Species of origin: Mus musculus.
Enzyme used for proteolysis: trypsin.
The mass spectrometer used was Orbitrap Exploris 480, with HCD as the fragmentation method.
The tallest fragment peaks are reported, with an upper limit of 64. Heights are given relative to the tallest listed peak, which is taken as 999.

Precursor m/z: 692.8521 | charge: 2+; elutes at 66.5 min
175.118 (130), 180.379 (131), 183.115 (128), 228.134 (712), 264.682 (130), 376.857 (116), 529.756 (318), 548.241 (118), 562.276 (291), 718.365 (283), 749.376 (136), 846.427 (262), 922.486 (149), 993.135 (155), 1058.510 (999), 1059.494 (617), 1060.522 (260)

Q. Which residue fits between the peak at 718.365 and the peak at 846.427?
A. Gap 128.062: glutamine (Q), residue mass 128.059.

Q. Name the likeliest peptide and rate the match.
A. LNVPDQGVAGMQR [99%]

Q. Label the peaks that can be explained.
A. {"175.118": "y(1)", "228.134": "b(2)", "529.756": "y(10)++", "562.276": "y(5)", "718.365": "y(7)", "846.427": "y(8)", "1058.510": "y(10)"}

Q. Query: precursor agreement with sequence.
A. Referenced to the computed m/z of 692.8537, the error is -2.3 ppm.